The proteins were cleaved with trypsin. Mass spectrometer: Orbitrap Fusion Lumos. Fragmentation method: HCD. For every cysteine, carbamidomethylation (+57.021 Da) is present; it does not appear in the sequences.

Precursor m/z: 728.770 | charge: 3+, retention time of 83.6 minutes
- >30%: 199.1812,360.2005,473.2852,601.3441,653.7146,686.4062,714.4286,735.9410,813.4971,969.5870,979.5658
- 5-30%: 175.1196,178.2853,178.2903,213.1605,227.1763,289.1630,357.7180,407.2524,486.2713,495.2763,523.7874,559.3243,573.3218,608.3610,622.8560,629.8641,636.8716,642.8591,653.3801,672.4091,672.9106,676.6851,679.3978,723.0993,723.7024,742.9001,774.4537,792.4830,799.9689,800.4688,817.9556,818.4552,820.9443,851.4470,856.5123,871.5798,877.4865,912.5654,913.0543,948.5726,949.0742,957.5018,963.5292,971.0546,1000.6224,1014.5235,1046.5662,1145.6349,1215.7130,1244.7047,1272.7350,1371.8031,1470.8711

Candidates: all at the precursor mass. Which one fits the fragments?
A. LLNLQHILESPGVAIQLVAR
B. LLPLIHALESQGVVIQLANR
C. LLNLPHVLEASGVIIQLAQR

Answer: B (LLPLIHALESQGVVIQLANR). Matched b and y ion counts: 5 for A, 28 for B and 6 for C.

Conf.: 99%
Peak annotations: 175.1196: y1, 199.1812: a2, 213.1605: VI internal, 227.1763: b2, 289.1630: y2, 357.7180: y6 2+, 360.2005: y3, 407.2524: y7 2+, 473.2852: y4, 601.3441: y5, 608.3610: b11 2+, 636.8716: b12 2+, 653.3801: y18 3+, 653.7146: y18 3+ isotope, 686.4062: b13 2+, 714.4286: y6, 723.0993: precursor-NH3 3+, 735.9410: b14 2+, 792.4830: b15 2+, 813.4971: y7, 817.9556: y15 2+, 818.4552: y15 2+ isotope, 856.5123: b16 2+, 871.5798: b8, 912.5654: y8, 913.0543: b17 2+, 948.5726: b18 2+, 949.0742: b18 2+ isotope, 969.5870: y9, 971.0546: y18-NH3 2+, 979.5658: y18 2+, 1000.6224: b9, 1215.7130: b11, 1272.7350: b12, 1371.8031: b13, 1470.8711: b14